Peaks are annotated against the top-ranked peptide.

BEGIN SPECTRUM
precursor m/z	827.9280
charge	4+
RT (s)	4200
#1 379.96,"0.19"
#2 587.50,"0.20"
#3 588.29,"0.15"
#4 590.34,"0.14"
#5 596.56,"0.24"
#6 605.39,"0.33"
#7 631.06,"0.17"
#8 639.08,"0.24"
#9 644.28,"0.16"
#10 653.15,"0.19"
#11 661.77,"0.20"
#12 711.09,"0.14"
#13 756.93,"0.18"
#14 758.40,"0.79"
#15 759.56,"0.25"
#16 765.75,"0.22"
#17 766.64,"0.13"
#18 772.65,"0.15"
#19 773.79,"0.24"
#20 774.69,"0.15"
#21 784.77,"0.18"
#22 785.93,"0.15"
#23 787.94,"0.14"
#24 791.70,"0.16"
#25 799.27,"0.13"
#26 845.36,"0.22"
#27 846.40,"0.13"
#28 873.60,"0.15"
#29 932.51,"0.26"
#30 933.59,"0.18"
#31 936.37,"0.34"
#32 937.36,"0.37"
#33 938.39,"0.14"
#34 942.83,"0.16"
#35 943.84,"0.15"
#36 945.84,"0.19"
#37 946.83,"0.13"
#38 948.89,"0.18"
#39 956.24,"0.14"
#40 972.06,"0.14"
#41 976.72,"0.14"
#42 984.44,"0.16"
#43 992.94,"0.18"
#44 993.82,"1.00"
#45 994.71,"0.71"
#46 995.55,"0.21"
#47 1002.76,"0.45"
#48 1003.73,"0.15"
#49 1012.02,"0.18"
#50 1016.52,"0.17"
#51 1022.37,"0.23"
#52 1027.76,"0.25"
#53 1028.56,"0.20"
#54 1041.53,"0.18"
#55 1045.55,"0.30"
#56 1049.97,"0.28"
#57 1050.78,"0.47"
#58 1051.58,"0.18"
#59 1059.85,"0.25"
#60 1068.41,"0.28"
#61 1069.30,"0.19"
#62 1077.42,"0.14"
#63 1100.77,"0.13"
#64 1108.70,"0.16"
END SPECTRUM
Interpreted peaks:
m/z 590.34: y(5)
m/z 758.40: y(7) +PA
m/z 845.36: y(8) +S
m/z 932.51: y(9) +S
m/z 1045.55: y(10) +L
m/z 936.37: y(17)(2+)
m/z 993.82: y(18)(2+) +D
m/z 1050.78: y(19)(2+) +L
m/z 937.36: b(8)
m/z 605.39: b(11)(2+) +GNT
m/z 1012.02: b(18)(2+)
m/z 759.56: y(7)+i
m/z 846.40: y(8)+i
m/z 933.59: y(9)+i
m/z 938.39: b(8)+i
Best hit: IITHPNFNGNTLDN(-17.03)DIM(+15.99)LIKLSSPATLNSR (prob. 65%)
Neutral mass: 3307.683 Da

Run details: The study covers Mus musculus and Rattus norvegicus. Conditions of this sample: material: brain membrane fraction; genotype: HA-NLGN1 knock-in; treatment: affinity purification with anti-HA-NLGN1; method: Orbitrap Elite, CID top10. The proteins had been digested by trypsin. The fragments were produced by CID. Fragment m/z values are accurate only to about 0.5.